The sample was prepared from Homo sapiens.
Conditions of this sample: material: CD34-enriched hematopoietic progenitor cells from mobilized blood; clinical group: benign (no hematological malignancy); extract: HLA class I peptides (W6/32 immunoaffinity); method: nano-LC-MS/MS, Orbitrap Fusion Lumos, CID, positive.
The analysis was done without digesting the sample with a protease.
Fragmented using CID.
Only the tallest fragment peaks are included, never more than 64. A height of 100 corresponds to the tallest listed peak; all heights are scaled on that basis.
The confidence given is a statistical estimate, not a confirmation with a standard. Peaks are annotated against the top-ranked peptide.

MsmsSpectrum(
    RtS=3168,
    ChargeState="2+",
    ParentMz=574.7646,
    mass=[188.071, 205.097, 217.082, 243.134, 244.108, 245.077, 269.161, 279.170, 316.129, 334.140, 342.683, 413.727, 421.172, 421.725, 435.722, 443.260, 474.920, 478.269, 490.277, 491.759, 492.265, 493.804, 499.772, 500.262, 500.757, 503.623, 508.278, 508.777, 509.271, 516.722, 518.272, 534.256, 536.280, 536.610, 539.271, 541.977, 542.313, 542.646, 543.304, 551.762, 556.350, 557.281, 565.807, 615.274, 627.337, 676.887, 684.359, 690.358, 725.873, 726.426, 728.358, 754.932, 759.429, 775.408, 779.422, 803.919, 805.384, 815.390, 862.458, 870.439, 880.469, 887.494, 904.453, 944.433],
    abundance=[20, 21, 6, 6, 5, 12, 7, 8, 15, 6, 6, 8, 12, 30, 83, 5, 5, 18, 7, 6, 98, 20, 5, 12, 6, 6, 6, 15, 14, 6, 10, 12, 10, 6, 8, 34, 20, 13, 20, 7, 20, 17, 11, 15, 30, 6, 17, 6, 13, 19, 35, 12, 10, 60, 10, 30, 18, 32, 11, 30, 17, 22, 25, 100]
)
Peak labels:
y1: 205.097
a2: 217.082
b2: 245.077
y2-H2O: 316.129
y2: 334.140
y3: 421.172
y4: 534.256
b5: 615.274
y5: 690.358
b6: 728.358
y6: 805.384
b7: 815.390
y7: 904.453
b8: 944.433
Best match: DEVDRISEW
Match confidence: very strong
Other contenders: none in contention
Chemical formula: C49H73N13O19
Calculated monoisotopic mass: 1147.5146 Da
Error: +0.1 ppm
Share of listed intensity explained: 27%
Bonds covered: 7 of 8
Protein: Hepatoma-derived growth factor-related protein 2 (HDGFL2, Q7Z4V5)
Order not fixed by the main ion series: D1-E2